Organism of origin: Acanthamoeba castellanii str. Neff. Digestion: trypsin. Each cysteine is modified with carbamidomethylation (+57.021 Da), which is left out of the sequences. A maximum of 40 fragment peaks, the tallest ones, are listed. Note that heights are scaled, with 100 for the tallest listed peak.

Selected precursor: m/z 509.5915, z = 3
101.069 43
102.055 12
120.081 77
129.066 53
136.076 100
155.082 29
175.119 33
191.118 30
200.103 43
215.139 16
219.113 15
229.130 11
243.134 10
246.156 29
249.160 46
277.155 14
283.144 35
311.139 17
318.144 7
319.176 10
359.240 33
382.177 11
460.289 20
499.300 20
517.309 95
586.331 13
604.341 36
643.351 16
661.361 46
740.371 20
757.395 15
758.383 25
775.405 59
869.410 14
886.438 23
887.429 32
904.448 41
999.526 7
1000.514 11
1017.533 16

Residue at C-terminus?
Arginine [R].

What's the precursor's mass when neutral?
Using (m/z − 1.00728) × 3, the mass is 1525.753 Da.

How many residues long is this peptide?
15 residues.

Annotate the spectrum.
136.076 → imm(Y)
517.309 → y5
120.081 → imm(F)
775.405 → y8
129.066 → b2
661.361 → y7
249.160 → internal YL-28
200.103 → b3
101.069 → a2
904.448 → y9
604.341 → y6
283.144 → internal FY-28
175.119 → y1
359.240 → y3
887.429 → y9-17
191.118 → internal AF-28
246.156 → y2
758.383 → y8-17
886.438 → y9-18
460.289 → y4
499.300 → y5-18
311.139 → internal FY
215.139 → internal TI
1017.533 → y10
643.351 → y7-18
219.113 → internal AF
757.395 → y8-18
277.155 → internal YL
586.331 → y6-18
102.055 → imm(E)
229.130 → y2-17
382.177 → internal AFY
1000.514 → y10-17
243.134 → internal LE
999.526 → y10-18

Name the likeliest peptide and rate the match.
{"GAAFYLENGSGTIAR": "firm"}

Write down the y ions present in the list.
y1, y2, y3, y4, y5, y6, y7, y8, y9 and y10.